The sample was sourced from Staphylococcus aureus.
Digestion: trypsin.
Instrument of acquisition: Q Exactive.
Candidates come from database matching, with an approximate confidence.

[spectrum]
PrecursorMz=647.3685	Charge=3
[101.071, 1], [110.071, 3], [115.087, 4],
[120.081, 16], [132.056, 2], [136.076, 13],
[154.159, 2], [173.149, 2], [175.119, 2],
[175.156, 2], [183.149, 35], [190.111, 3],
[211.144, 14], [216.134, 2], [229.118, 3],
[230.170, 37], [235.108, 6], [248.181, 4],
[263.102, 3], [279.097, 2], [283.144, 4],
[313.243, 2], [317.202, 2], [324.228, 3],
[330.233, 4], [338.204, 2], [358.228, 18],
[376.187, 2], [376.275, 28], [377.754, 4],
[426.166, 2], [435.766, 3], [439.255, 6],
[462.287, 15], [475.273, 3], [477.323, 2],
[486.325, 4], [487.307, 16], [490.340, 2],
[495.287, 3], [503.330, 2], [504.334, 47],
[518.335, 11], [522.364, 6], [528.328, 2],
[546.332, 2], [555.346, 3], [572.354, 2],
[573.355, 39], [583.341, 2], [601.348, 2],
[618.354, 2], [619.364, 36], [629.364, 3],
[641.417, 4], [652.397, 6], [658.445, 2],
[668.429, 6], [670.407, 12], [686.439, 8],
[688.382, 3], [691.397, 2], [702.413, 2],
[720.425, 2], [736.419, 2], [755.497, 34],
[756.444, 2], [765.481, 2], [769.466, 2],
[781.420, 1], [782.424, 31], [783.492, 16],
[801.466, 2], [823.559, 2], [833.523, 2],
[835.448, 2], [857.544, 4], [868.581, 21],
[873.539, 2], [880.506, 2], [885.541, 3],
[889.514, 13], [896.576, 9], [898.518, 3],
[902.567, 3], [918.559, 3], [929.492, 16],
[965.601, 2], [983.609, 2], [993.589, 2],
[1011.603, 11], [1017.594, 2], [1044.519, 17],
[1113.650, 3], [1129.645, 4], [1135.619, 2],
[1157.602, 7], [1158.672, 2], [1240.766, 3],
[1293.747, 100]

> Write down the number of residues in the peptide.
A total of 12 residues.

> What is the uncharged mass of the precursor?
Neutral mass: 1939.084 Da; formula: (m/z − 1.00728) × 3.

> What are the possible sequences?
QSK[TMT6plex]PILDFYDQK[TMT6plex] (near certain)

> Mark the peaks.
376.275,y(1)+
504.334,y(2)+
619.364,y(3)+
782.424,y(4)+
929.492,y(5)+
1044.519,y(6)+
1157.602,y(7)+
573.355,b(3)+
670.407,b(4)+
783.492,b(5)+
896.576,b(6)+
1011.603,b(7)+
1158.672,b(8)+
486.325,y(2)-H2O+
487.307,y(2)-NH3+
601.348,y(3)-H2O+
555.346,b(3)-H2O+
652.397,b(4)-H2O+
765.481,b(5)-H2O+
993.589,b(7)-H2O+
101.071,a(1)+
755.497,a(5)+
868.581,a(6)+
983.609,a(7)+
183.149,internal-PI-CO
211.144,internal-PI
229.118,internal-LD
235.108,internal-DF-CO
263.102,internal-DF
279.097,internal-YD
324.228,internal-PIL
376.187,internal-LDF
426.166,internal-DFY
439.255,internal-PILD
120.081,immonium F
136.076,immonium Y
230.170,intact tag

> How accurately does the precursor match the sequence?
Taking 647.3680 as the calculated m/z, the error equals +0.8 ppm.

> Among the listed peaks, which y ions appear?
y1, y2, y3, y4, y5, y6 and y7.